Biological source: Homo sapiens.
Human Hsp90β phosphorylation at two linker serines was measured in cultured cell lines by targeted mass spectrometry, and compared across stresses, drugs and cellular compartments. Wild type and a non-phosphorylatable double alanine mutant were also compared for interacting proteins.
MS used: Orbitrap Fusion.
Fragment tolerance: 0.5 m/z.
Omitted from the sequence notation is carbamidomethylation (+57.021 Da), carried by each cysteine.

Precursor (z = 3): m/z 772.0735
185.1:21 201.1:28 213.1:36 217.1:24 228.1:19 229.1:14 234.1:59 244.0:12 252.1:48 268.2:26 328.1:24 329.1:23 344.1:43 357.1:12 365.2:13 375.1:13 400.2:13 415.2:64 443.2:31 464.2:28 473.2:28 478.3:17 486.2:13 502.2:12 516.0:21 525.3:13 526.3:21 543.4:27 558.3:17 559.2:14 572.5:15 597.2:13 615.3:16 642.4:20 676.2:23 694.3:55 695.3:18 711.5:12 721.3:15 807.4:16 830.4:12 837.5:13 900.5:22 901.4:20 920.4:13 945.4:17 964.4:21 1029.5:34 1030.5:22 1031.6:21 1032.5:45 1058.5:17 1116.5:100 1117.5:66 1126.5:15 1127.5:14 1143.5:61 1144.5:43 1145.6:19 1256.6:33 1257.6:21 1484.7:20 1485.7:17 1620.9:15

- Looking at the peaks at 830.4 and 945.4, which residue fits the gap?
  The difference is 115.0, which corresponds to aspartate (D), residue mass 115.0.

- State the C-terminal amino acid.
  Lysine, written K.

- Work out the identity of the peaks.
  234.1 [b2-H2O] | 252.1 [b2] | 268.2 [y2] | 415.2 [y3] | 464.2 [b4] | 473.2 [b8^2+] | 525.3 [y4-H2O] | 526.3 [y4-NH3] | 543.4 [y4] | 558.3 [b14^3+] | 572.5 [y9^2+] | 642.4 [y5] | 676.2 [b6-H2O] | 694.3 [b6] | 695.3 [b6 13C] | 830.4 [b7] | 900.5 [y7] | 945.4 [b8] | 1029.5 [y8] | 1030.5 [y8 13C] | 1032.5 [y17^2+] | 1058.5 [b9] | 1126.5 [y9-NH3] | 1143.5 [y9] | 1144.5 [y9 13C] | 1256.6 [y10] | 1257.6 [y10 13C] | 1484.7 [y12] | 1485.7 [y12 13C] | 1620.9 [y13]

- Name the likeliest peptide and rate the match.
  K[+8.0142]DPDMVK[+8.0142]DIINEEEVQFLK[+8.0142]
Confidence: 99%